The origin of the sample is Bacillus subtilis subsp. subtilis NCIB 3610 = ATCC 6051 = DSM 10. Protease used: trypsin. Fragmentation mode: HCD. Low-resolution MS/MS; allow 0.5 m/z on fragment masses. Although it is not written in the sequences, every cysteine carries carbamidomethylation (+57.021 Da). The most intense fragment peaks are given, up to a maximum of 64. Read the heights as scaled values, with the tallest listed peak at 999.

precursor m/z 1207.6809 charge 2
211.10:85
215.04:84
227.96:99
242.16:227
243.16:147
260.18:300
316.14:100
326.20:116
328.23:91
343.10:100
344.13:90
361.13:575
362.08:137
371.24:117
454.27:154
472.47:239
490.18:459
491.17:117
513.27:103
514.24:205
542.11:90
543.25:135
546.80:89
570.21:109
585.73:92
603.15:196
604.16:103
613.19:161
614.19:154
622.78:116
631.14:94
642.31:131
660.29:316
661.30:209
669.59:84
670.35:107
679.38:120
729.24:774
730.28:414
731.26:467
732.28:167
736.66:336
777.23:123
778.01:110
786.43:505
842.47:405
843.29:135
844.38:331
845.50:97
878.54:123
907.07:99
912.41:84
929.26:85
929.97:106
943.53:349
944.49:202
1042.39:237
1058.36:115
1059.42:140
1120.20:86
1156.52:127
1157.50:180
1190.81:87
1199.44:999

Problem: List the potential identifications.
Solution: RVSGITDLSLNSIDVLAGIETLK
Certainty: 99%

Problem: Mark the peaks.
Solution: 227.96 a2 | 242.16 y2-H2O | 260.18 y2 | 326.20 b3-NH3 | 343.10 b3 | 361.13 y3 | 362.08 y3 13C | 490.18 y4 | 491.17 y4 13C | 513.27 b5 | 603.15 y5 | 604.16 y5 13C | 642.31 y6-H2O | 660.29 y6 | 729.24 b7 | 730.28 b7 13C | 731.26 y7 | 732.28 y7 13C | 736.66 b14++ | 842.47 b8 | 843.29 b8 13C | 844.38 y8 | 845.50 y8 13C | 912.41 b9-NH3 | 929.26 b9 | 943.53 y9 | 944.49 y9 13C | 1042.39 b10 | 1058.36 y10 | 1156.52 b11 | 1199.44 p-NH3++

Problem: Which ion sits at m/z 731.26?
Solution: For m/z 731.26, the assignment is y7: the last 7 residues (AGIETLK), charge 1+.

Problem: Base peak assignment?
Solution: For m/z 1199.44, the assignment is p-NH3++: the whole peptide after loss of ammonia.

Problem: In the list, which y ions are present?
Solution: y2, y3, y4, y5, y6, y7, y8, y9 and y10.

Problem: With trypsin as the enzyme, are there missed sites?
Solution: Number missed: 1, directly after R1.